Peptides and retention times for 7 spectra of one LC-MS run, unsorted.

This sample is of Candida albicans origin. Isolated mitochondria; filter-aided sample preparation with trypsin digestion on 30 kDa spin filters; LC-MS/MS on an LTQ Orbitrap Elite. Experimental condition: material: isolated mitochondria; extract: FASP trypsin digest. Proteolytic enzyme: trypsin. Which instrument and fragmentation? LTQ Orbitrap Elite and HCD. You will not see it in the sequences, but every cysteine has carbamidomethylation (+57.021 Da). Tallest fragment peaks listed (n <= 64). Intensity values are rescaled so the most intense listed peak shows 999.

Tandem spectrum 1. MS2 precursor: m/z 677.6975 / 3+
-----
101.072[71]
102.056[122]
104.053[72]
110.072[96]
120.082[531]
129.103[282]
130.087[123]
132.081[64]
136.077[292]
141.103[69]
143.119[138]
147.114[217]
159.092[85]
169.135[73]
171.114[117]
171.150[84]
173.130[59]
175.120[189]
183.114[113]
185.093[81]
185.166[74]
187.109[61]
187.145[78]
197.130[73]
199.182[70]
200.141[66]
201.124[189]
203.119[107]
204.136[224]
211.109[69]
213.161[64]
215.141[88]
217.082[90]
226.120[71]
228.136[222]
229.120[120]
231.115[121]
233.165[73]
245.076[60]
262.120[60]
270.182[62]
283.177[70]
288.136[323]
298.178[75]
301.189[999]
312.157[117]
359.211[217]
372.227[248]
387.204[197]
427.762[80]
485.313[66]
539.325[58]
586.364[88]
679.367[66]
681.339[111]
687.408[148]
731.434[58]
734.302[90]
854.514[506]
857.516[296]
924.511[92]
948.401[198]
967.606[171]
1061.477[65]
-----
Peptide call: INFDDEVDLIGLTTLAPGK
Match probability: 99%
Peak assignments:
-----
101.072[71] (unassigned)
102.056[122] (immonium E)
104.053[72] (unassigned)
110.072[96] (unassigned)
120.082[531] (immonium F)
129.103[282] (y(1)-H2O)
130.087[123] (y(1)-NH3)
132.081[64] (unassigned)
136.077[292] (unassigned)
141.103[69] (unassigned)
143.119[138] (IG-CO internal)
147.114[217] (y(1))
159.092[85] (unassigned)
169.135[73] (unassigned)
171.114[117] (IG internal)
171.150[84] (unassigned)
173.130[59] (unassigned)
175.120[189] (unassigned)
183.114[113] (unassigned)
185.093[81] (unassigned)
185.166[74] (unassigned)
187.109[61] (y(2)-NH3)
187.145[78] (LT-CO internal)
197.130[73] (LT-H2O internal)
199.182[70] (unassigned)
200.141[66] (a(2))
201.124[189] (EV-CO internal)
203.119[107] (unassigned)
204.136[224] (y(2))
211.109[69] (b(2)-NH3)
213.161[64] (unassigned)
215.141[88] (LT internal)
217.082[90] (unassigned)
226.120[71] (APG internal)
228.136[222] (b(2))
229.120[120] (EV internal)
231.115[121] (unassigned)
233.165[73] (unassigned)
245.076[60] (unassigned)
262.120[60] (NF internal)
270.182[62] (unassigned)
283.177[70] (y(3)-H2O)
288.136[323] (unassigned)
298.178[75] (unassigned)
301.189[999] (y(3))
312.157[117] (unassigned)
359.211[217] (unassigned)
372.227[248] (y(4))
387.204[197] (unassigned)
427.762[80] (unassigned)
485.313[66] (y(5))
539.325[58] (unassigned)
586.364[88] (y(6))
679.367[66] (unassigned)
681.339[111] (unassigned)
687.408[148] (y(7))
731.434[58] (unassigned)
734.302[90] (b(6))
854.514[506] (unassigned)
857.516[296] (y(9))
924.511[92] (unassigned)
948.401[198] (b(8))
967.606[171] (unassigned)
1061.477[65] (b(9))
-----
Elution time: 152.4 minutes

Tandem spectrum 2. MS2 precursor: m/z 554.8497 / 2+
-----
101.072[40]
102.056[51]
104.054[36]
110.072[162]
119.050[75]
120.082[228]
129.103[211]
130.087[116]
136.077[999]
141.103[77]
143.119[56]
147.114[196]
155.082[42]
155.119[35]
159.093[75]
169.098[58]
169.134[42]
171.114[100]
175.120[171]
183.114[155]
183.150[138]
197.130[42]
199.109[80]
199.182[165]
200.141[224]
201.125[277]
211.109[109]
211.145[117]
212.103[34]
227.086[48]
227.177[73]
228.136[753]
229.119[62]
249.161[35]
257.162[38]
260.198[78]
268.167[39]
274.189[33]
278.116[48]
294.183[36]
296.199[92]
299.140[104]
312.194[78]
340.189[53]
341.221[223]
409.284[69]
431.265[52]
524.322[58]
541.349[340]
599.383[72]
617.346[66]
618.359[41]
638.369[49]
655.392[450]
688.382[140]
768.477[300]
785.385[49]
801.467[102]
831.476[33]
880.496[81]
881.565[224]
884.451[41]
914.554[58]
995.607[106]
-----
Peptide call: INLINPGIVR
Match probability: 99%
Peak assignments:
-----
101.072[40] (unassigned)
102.056[51] (unassigned)
104.054[36] (unassigned)
110.072[162] (unassigned)
119.050[75] (unassigned)
120.082[228] (unassigned)
129.103[211] (unassigned)
130.087[116] (unassigned)
136.077[999] (unassigned)
141.103[77] (unassigned)
143.119[56] (unassigned)
147.114[196] (unassigned)
155.082[42] (unassigned)
155.119[35] (unassigned)
159.093[75] (unassigned)
169.098[58] (unassigned)
169.134[42] (unassigned)
171.114[100] (unassigned)
175.120[171] (y(1))
183.114[155] (unassigned)
183.150[138] (unassigned)
197.130[42] (unassigned)
199.109[80] (unassigned)
199.182[165] (unassigned)
200.141[224] (a(2))
201.125[277] (unassigned)
211.109[109] (b(2)-NH3)
211.145[117] (unassigned)
212.103[34] (unassigned)
227.086[48] (unassigned)
227.177[73] (unassigned)
228.136[753] (b(2))
229.119[62] (unassigned)
249.161[35] (unassigned)
257.162[38] (y(2)-NH3)
260.198[78] (unassigned)
268.167[39] (PGI internal)
274.189[33] (y(2))
278.116[48] (unassigned)
294.183[36] (unassigned)
296.199[92] (unassigned)
299.140[104] (unassigned)
312.194[78] (unassigned)
340.189[53] (unassigned)
341.221[223] (b(3))
409.284[69] (unassigned)
431.265[52] (unassigned)
524.322[58] (y(5)-NH3)
541.349[340] (y(5))
599.383[72] (unassigned)
617.346[66] (unassigned)
618.359[41] (unassigned)
638.369[49] (y(6)-NH3)
655.392[450] (y(6))
688.382[140] (unassigned)
768.477[300] (y(7))
785.385[49] (unassigned)
801.467[102] (unassigned)
831.476[33] (unassigned)
880.496[81] (unassigned)
881.565[224] (y(8))
884.451[41] (unassigned)
914.554[58] (unassigned)
995.607[106] (y(9))
-----
Elution time: 92.2 minutes

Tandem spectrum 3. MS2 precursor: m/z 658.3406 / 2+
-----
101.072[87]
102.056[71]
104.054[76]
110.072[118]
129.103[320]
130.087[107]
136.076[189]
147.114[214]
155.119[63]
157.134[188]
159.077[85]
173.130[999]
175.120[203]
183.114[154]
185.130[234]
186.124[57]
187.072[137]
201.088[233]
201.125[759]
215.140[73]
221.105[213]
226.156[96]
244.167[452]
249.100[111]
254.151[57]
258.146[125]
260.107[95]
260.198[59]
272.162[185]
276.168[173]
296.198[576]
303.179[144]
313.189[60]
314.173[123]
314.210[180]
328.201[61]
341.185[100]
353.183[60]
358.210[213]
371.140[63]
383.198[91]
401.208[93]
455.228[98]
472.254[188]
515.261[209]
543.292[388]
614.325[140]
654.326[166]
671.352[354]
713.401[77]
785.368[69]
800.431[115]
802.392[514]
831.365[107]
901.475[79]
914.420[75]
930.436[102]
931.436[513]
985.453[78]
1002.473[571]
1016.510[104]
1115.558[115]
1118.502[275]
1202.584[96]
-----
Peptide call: LSLAEMQANNPK
Match probability: 99%
Peak assignments:
-----
101.072[87] (immonium Q)
102.056[71] (immonium E)
104.054[76] (immonium M)
110.072[118] (unassigned)
129.103[320] (y(1)-H2O)
130.087[107] (y(1)-NH3)
136.076[189] (unassigned)
147.114[214] (y(1))
155.119[63] (unassigned)
157.134[188] (LA-CO internal)
159.077[85] (unassigned)
173.130[999] (a(2))
175.120[203] (unassigned)
183.114[154] (b(2)-H2O)
185.130[234] (LA internal)
186.124[57] (unassigned)
187.072[137] (unassigned)
201.088[233] (AE internal)
201.125[759] (b(2))
215.140[73] (unassigned)
221.105[213] (unassigned)
226.156[96] (y(2)-H2O)
244.167[452] (y(2))
249.100[111] (unassigned)
254.151[57] (SLA-H2O internal)
258.146[125] (unassigned)
260.107[95] (MQ internal)
260.198[59] (unassigned)
272.162[185] (SLA internal)
276.168[173] (unassigned)
296.198[576] (b(3)-H2O)
303.179[144] (unassigned)
313.189[60] (unassigned)
314.173[123] (LAE internal)
314.210[180] (b(3))
328.201[61] (unassigned)
341.185[100] (y(3)-NH3)
353.183[60] (unassigned)
358.210[213] (y(3))
371.140[63] (unassigned)
383.198[91] (unassigned)
401.208[93] (SLAE internal)
455.228[98] (y(4)-NH3)
472.254[188] (y(4))
515.261[209] (unassigned)
543.292[388] (y(5))
614.325[140] (unassigned)
654.326[166] (y(6)-NH3)
671.352[354] (y(6))
713.401[77] (unassigned)
785.368[69] (y(7)-NH3)
800.431[115] (unassigned)
802.392[514] (y(7))
831.365[107] (unassigned)
901.475[79] (unassigned)
914.420[75] (unassigned)
930.436[102] (unassigned)
931.436[513] (y(8))
985.453[78] (y(9)-NH3)
1002.473[571] (y(9))
1016.510[104] (unassigned)
1115.558[115] (y(10))
1118.502[275] (unassigned)
1202.584[96] (y(11))
-----
Elution time: 63.6 minutes

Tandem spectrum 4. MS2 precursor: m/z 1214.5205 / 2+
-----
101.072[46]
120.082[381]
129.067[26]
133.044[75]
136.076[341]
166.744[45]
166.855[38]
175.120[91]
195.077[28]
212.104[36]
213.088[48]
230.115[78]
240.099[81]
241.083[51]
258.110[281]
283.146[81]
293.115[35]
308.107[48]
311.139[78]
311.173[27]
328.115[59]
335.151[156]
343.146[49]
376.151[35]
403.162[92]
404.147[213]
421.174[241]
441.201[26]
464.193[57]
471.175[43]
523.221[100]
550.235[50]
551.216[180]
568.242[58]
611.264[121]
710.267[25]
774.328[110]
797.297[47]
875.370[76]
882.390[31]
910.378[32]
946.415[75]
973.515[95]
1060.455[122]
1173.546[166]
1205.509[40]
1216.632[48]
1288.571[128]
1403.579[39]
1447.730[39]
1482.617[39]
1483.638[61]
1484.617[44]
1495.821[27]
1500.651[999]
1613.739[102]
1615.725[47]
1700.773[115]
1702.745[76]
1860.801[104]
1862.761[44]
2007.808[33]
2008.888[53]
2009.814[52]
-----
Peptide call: QEYFCSLPDDINATYFECR
Match probability: 99%
Peak assignments:
-----
101.072[46] (a(1))
120.082[381] (immonium F)
129.067[26] (unassigned)
133.044[75] (immonium C(cam))
136.076[341] (immonium Y)
166.744[45] (unassigned)
166.855[38] (unassigned)
175.120[91] (y(1))
195.077[28] (unassigned)
212.104[36] (unassigned)
213.088[48] (PD internal)
230.115[78] (a(2))
240.099[81] (b(2)-H2O)
241.083[51] (b(2)-NH3)
258.110[281] (b(2))
283.146[81] (YF-CO internal)
293.115[35] (EY internal)
308.107[48] (FC internal)
311.139[78] (YF internal)
311.173[27] (unassigned)
328.115[59] (PDD internal)
335.151[156] (y(2))
343.146[49] (unassigned)
376.151[35] (unassigned)
403.162[92] (b(3)-H2O)
404.147[213] (b(3)-NH3)
421.174[241] (b(3))
441.201[26] (LPDD internal)
464.193[57] (y(3))
471.175[43] (YFC internal)
523.221[100] (unassigned)
550.235[50] (b(4)-H2O)
551.216[180] (b(4)-NH3)
568.242[58] (b(4))
611.264[121] (y(4))
710.267[25] (b(5)-H2O)
774.328[110] (y(5))
797.297[47] (b(6)-H2O)
875.370[76] (y(6))
882.390[31] (unassigned)
910.378[32] (b(7)-H2O)
946.415[75] (y(7))
973.515[95] (unassigned)
1060.455[122] (y(8))
1173.546[166] (y(9))
1205.509[40] (prec-H2O++)
1216.632[48] (unassigned)
1288.571[128] (y(10))
1403.579[39] (unassigned)
1447.730[39] (unassigned)
1482.617[39] (b(12))
1483.638[61] (y(12)-NH3)
1484.617[44] (unassigned)
1495.821[27] (unassigned)
1500.651[999] (y(12))
1613.739[102] (y(13))
1615.725[47] (unassigned)
1700.773[115] (y(14))
1702.745[76] (unassigned)
1860.801[104] (y(15))
1862.761[44] (unassigned)
2007.808[33] (unassigned)
2008.888[53] (unassigned)
2009.814[52] (unassigned)
-----
Elution time: 130.6 minutes

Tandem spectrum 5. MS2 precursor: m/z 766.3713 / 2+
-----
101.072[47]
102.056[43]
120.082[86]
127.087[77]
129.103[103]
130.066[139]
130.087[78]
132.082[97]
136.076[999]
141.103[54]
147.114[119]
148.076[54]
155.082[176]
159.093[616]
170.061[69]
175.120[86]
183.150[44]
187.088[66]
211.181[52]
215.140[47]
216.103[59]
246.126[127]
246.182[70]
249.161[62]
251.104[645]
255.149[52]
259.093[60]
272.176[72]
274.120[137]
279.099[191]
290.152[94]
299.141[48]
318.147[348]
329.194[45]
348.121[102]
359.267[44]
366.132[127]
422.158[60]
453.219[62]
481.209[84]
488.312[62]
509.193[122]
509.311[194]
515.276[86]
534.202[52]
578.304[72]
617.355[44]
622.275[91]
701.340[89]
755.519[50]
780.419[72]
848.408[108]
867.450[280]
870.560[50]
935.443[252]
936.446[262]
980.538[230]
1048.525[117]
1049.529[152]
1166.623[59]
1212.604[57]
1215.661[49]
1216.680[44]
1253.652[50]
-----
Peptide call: DYSWLSYEEIVK
Match probability: 99%
Peak assignments:
-----
101.072[47] (unassigned)
102.056[43] (immonium E)
120.082[86] (unassigned)
127.087[77] (unassigned)
129.103[103] (y(1)-H2O)
130.066[139] (unassigned)
130.087[78] (y(1)-NH3)
132.082[97] (unassigned)
136.076[999] (immonium Y)
141.103[54] (unassigned)
147.114[119] (y(1))
148.076[54] (unassigned)
155.082[176] (unassigned)
159.093[616] (immonium W)
170.061[69] (unassigned)
175.120[86] (unassigned)
183.150[44] (unassigned)
187.088[66] (unassigned)
211.181[52] (unassigned)
215.140[47] (unassigned)
216.103[59] (unassigned)
246.126[127] (SW-CO internal)
246.182[70] (y(2))
249.161[62] (unassigned)
251.104[645] (a(2))
255.149[52] (unassigned)
259.093[60] (EE internal)
272.176[72] (unassigned)
274.120[137] (SW internal)
279.099[191] (b(2))
290.152[94] (unassigned)
299.141[48] (unassigned)
318.147[348] (unassigned)
329.194[45] (unassigned)
348.121[102] (b(3)-H2O)
359.267[44] (y(3))
366.132[127] (b(3))
422.158[60] (YEE internal)
453.219[62] (unassigned)
481.209[84] (unassigned)
488.312[62] (y(4))
509.193[122] (SYEE internal)
509.311[194] (unassigned)
515.276[86] (unassigned)
534.202[52] (b(4)-H2O)
578.304[72] (unassigned)
617.355[44] (y(5))
622.275[91] (unassigned)
701.340[89] (unassigned)
755.519[50] (unassigned)
780.419[72] (y(6))
848.408[108] (unassigned)
867.450[280] (y(7))
870.560[50] (unassigned)
935.443[252] (unassigned)
936.446[262] (unassigned)
980.538[230] (y(8))
1048.525[117] (unassigned)
1049.529[152] (unassigned)
1166.623[59] (y(9))
1212.604[57] (unassigned)
1215.661[49] (unassigned)
1216.680[44] (unassigned)
1253.652[50] (y(10))
-----
Elution time: 130.9 minutes

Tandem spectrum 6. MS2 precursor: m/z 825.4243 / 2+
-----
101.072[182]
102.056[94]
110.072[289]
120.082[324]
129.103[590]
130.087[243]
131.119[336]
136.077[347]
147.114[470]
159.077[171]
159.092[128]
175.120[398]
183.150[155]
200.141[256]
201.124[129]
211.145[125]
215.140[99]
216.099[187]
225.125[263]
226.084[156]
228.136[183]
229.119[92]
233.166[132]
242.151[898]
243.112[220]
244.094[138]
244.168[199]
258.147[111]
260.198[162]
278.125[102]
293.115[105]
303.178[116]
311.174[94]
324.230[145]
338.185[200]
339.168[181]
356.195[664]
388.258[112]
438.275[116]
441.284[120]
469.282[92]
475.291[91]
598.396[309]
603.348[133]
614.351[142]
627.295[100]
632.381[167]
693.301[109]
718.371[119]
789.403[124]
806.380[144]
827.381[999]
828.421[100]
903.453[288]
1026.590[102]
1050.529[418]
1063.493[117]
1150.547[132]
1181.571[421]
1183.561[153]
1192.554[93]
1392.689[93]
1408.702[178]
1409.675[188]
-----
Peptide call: IQNIMFNADQQTVK
Match probability: 99%
Peak assignments:
-----
101.072[182] (immonium Q)
102.056[94] (unassigned)
110.072[289] (unassigned)
120.082[324] (immonium F)
129.103[590] (y(1)-H2O)
130.087[243] (y(1)-NH3)
131.119[336] (unassigned)
136.077[347] (unassigned)
147.114[470] (y(1))
159.077[171] (unassigned)
159.092[128] (unassigned)
175.120[398] (unassigned)
183.150[155] (unassigned)
200.141[256] (unassigned)
201.124[129] (unassigned)
211.145[125] (unassigned)
215.140[99] (unassigned)
216.099[187] (unassigned)
225.125[263] (b(2)-NH3)
226.084[156] (unassigned)
228.136[183] (unassigned)
229.119[92] (unassigned)
233.166[132] (unassigned)
242.151[898] (b(2))
243.112[220] (unassigned)
244.094[138] (unassigned)
244.168[199] (unassigned)
258.147[111] (unassigned)
260.198[162] (unassigned)
278.125[102] (unassigned)
293.115[105] (unassigned)
303.178[116] (unassigned)
311.174[94] (unassigned)
324.230[145] (unassigned)
338.185[200] (b(3)-H2O)
339.168[181] (b(3)-NH3)
356.195[664] (b(3))
388.258[112] (unassigned)
438.275[116] (unassigned)
441.284[120] (a(4))
469.282[92] (b(4))
475.291[91] (y(4))
598.396[309] (unassigned)
603.348[133] (y(5))
614.351[142] (unassigned)
627.295[100] (unassigned)
632.381[167] (unassigned)
693.301[109] (unassigned)
718.371[119] (y(6))
789.403[124] (y(7))
806.380[144] (unassigned)
827.381[999] (unassigned)
828.421[100] (unassigned)
903.453[288] (y(8))
1026.590[102] (unassigned)
1050.529[418] (y(9))
1063.493[117] (unassigned)
1150.547[132] (unassigned)
1181.571[421] (y(10))
1183.561[153] (unassigned)
1192.554[93] (unassigned)
1392.689[93] (unassigned)
1408.702[178] (y(12))
1409.675[188] (unassigned)
-----
Elution time: 76.5 minutes

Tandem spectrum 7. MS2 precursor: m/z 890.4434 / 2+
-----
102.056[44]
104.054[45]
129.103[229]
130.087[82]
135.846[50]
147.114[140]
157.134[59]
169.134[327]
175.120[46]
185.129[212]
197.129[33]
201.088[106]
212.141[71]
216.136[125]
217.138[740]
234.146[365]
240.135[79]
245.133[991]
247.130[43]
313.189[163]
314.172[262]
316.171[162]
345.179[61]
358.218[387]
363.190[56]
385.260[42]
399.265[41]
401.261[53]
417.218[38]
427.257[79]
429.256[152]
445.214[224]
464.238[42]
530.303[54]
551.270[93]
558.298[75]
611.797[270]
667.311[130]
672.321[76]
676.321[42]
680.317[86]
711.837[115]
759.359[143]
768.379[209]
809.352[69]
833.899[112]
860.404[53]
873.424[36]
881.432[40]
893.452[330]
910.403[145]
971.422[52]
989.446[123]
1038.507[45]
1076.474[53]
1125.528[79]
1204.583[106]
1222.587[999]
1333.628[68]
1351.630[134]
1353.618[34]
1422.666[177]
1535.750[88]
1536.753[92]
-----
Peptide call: IMLAEPSKTEESTESK
Match probability: 99%
Peak assignments:
-----
102.056[44] (immonium E)
104.054[45] (immonium M)
129.103[229] (y(1)-H2O)
130.087[82] (y(1)-NH3)
135.846[50] (unassigned)
147.114[140] (y(1))
157.134[59] (LA-CO internal)
169.134[327] (unassigned)
175.120[46] (unassigned)
185.129[212] (LA internal)
197.129[33] (unassigned)
201.088[106] (AE internal)
212.141[71] (unassigned)
216.136[125] (y(2)-H2O)
217.138[740] (a(2))
234.146[365] (y(2))
240.135[79] (unassigned)
245.133[991] (b(2))
247.130[43] (unassigned)
313.189[163] (PSK internal)
314.172[262] (LAE internal)
316.171[162] (MLA internal)
345.179[61] (y(3)-H2O)
358.218[387] (b(3))
363.190[56] (y(3))
385.260[42] (unassigned)
399.265[41] (unassigned)
401.261[53] (a(4))
417.218[38] (unassigned)
427.257[79] (unassigned)
429.256[152] (b(4))
445.214[224] (MLAE internal)
464.238[42] (y(4))
530.303[54] (a(5))
551.270[93] (y(5))
558.298[75] (b(5))
611.797[270] (y(11)++)
667.311[130] (y(12)-H2O++)
672.321[76] (PSKTEE internal)
676.321[42] (y(12)++)
680.317[86] (y(6))
711.837[115] (y(13)++)
759.359[143] (unassigned)
768.379[209] (y(14)++)
809.352[69] (y(7))
833.899[112] (y(15)++)
860.404[53] (unassigned)
873.424[36] (unassigned)
881.432[40] (prec-H2O++)
893.452[330] (unassigned)
910.403[145] (y(8))
971.422[52] (unassigned)
989.446[123] (unassigned)
1038.507[45] (y(9))
1076.474[53] (unassigned)
1125.528[79] (y(10))
1204.583[106] (y(11)-H2O)
1222.587[999] (y(11))
1333.628[68] (y(12)-H2O)
1351.630[134] (y(12))
1353.618[34] (unassigned)
1422.666[177] (y(13))
1535.750[88] (y(14))
1536.753[92] (y(14) M+1)
-----
Elution time: 41.7 minutes